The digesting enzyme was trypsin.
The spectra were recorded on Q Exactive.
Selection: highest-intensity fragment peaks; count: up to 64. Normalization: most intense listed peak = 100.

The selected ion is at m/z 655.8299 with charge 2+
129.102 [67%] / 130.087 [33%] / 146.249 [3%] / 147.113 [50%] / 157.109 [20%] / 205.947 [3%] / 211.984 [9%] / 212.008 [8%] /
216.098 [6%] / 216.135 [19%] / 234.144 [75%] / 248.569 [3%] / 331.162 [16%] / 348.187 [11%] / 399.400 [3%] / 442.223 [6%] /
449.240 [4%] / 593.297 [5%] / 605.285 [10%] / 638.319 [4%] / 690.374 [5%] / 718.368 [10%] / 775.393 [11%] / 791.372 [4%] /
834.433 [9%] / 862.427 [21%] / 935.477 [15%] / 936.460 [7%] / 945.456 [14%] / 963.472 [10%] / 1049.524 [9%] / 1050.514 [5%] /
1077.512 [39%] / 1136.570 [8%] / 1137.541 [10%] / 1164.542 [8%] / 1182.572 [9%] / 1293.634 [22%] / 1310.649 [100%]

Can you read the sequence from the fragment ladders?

For the precursor at m/z 655.8299 in charge state 2+, the neutral mass is 1309.645 Da.

y-ion series, C-terminus onward, starting at 19.018 (water plus a proton):
y1 147.113: +128.095 = K
y2 234.144: +87.031 = S
y3 348.187: +114.043 = N
y4 449.240: +101.053 = T
How far from the last y ion to MH+? 861.41 = a stretch that the mass alone does not identify

Start at 1.007 (a proton) and follow the b series from the N-terminus:
b(n) 442.223: +441.216 = a stretch that the mass alone does not identify
b(n) 605.285: +163.062 = Y
b(n) 718.368: +113.083 = L/I
b(n) 775.393: +57.025 = G
b(n) 862.427: +87.034 = S
b(n) 963.472: +101.045 = T
b(n) 1077.512: +114.040 = N
b(n) 1164.542: +87.030 = S
Step from the final b ion to the whole peptide (MH+ - H2O): 128.10 = K

Sequence with mass gaps: [gap 441.216]YLGSTNSK. Read L as L or I.

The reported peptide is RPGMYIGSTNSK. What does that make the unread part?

Gap 441.216 -> RPGM (441.216)
Calculated mass 1309.645 Da; observed 1309.645 Da.

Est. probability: 0.99
Assignments:
129.102: y_1-H2O
130.087: y_1-NH3
147.113: y_1
216.098: internal-TN
216.135: y_2-H2O
234.144: y_2
331.162: y_3-NH3
348.187: y_3
442.223: b_4
449.240: y_4
605.285: b_5
690.374: a_6
718.368: b_6
775.393: b_7
834.433: a_8
862.427: b_8
935.477: a_9
945.456: b_9-H2O
963.472: b_9
1049.524: a_10
1077.512: b_10
1164.542: b_11
1310.649: precursor